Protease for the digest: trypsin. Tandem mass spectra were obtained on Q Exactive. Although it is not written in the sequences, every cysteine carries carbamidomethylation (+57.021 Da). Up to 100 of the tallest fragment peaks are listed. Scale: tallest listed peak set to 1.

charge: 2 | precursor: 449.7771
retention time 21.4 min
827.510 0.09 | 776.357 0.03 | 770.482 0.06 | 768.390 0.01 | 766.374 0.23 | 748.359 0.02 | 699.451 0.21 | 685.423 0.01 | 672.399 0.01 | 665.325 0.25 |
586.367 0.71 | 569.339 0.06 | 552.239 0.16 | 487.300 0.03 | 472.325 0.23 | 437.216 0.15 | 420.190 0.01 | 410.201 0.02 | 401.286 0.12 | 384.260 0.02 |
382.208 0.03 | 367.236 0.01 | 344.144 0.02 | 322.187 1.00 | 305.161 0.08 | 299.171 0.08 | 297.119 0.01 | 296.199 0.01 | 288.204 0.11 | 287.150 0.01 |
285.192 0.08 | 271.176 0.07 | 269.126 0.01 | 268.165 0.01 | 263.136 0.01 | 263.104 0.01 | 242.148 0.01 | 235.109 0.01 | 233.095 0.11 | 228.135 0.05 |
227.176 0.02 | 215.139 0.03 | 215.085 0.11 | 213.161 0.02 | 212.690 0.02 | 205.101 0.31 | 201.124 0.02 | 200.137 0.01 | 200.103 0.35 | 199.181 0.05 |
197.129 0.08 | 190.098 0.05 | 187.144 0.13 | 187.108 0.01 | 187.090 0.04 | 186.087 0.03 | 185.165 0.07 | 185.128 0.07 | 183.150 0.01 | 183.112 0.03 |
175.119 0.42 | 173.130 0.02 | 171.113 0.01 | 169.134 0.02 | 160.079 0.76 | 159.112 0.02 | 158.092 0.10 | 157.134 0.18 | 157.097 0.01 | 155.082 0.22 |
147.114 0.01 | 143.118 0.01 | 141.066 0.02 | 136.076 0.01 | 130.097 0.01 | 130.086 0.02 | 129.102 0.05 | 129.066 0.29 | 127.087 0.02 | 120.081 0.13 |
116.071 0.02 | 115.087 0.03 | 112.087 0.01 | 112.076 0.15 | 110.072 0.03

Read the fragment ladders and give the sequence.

Precursor m/z = 449.7771, charge = 2+, neutral mass = 897.540 Da.

y fragments, read from the C-terminus, starting with one water and one proton (19.018):
y1 175.119: +156.101 = R
y2 288.204: +113.085 = L/I
y3 401.286: +113.082 = L/I
y4 472.325: +71.039 = A
y5 586.367: +114.042 = N
y6 699.451: +113.084 = L/I
y7 770.482: +71.031 = A
y8 827.510: +57.028 = G
The whole peptide (MH+) lies 71.04 above the last y ion, matching A

For the b series, read from the N-terminus and start from a proton (1.007):
b 129.066: +128.059 = possibly Q, or A + G
b 200.103: +71.037 = A

matched_peptide = AGALNALLR; calculated_mass = 897.540 Da. The masses do not tell L from I, so that choice is not read from the ladders.

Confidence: 99%
Assigned peaks:
112.087: R-NH3 immonium
129.066: b2
158.092: y1-NH3
175.119: y1
200.103: b3
242.148: int(GAL)
271.176: y2-NH3
288.204: y2
299.171: int(ALN)
384.260: y3-NH3
401.286: y3
410.201: b5-NH3
472.325: y4
569.339: y5-NH3
586.367: y5
699.451: y6
770.482: y7
827.510: y8